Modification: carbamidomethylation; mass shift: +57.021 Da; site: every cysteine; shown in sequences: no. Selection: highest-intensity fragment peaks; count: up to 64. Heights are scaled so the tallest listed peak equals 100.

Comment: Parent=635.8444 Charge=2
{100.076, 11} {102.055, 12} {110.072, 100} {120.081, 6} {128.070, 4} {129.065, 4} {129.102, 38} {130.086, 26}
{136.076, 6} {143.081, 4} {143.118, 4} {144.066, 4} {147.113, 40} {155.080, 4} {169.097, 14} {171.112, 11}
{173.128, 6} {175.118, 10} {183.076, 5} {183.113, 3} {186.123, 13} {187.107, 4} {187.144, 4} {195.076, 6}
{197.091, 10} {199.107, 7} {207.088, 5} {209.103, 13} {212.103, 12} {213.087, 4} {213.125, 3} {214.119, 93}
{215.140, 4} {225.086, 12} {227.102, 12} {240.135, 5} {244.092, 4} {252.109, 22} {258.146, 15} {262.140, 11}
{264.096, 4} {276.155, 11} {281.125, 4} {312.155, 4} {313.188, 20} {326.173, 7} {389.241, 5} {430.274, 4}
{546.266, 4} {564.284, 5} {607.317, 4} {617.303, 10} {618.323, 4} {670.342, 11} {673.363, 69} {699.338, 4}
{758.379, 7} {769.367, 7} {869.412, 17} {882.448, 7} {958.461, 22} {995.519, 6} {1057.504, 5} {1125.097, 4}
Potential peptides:
- HNFEGIALIEK (prob. 0.95)
Formula: C58H91N15O17 | Theoretical neutral mass: 1269.6717 Da | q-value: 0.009 | Residues the ladder does not order: H1-N2, F3-A7
Explained peaks:
  102.055 immonium E
  110.072 immonium H
  120.081 immonium F
  129.102 y1-18
  130.086 y1-17
  147.113 y1
  252.109 b2
  258.146 y2-18
  276.155 y2
  389.241 y3
  769.367 b7
  882.448 b8
  995.519 b9

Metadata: organism=Taeniopygia guttata. The sample: run type: fraction series; extract: RIPA buffer protein extract, SDS-PAGE in-gel tryptic digest. The digestion used trypsin. Run on Q Exactive, fragmented with HCD.